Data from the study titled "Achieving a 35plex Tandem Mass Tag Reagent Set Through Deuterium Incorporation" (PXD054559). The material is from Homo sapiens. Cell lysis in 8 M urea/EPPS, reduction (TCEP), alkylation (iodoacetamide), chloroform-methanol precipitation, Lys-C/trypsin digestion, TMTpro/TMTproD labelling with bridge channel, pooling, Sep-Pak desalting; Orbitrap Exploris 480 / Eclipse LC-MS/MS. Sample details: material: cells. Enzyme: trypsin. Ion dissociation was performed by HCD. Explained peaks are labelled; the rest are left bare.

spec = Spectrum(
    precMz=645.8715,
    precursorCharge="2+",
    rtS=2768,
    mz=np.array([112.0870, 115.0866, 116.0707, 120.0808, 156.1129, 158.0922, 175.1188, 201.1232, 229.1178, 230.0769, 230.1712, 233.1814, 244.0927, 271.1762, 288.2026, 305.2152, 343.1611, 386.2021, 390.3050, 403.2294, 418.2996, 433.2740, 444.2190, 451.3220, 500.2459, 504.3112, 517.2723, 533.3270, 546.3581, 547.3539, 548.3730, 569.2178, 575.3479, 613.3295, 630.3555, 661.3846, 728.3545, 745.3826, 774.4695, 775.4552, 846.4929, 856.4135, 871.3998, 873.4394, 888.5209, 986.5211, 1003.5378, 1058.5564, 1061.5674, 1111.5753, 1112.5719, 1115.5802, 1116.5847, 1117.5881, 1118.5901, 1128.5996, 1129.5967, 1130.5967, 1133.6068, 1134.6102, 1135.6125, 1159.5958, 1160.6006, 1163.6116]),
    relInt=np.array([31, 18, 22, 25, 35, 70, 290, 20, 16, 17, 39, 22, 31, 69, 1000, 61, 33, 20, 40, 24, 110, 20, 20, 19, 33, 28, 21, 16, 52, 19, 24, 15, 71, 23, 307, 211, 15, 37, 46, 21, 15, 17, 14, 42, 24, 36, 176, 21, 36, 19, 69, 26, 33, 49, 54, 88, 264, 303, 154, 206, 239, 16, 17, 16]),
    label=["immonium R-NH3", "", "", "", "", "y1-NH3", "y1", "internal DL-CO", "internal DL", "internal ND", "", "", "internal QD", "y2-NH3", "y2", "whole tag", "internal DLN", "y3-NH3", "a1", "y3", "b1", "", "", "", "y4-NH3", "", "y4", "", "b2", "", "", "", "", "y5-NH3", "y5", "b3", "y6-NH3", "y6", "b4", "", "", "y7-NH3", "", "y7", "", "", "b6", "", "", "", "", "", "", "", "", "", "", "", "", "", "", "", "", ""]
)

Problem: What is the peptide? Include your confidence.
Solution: [+304.2071]-LQDLNDLR
Match probability: 99%

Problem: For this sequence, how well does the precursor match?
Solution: Calc. m/z 645.8705, error +1.6 ppm.

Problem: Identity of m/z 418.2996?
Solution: m/z 418.2996 is assigned as b1, that is, the first residue (L), charge 1+.

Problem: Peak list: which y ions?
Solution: y1, y2, y3, y4, y5, y6 and y7.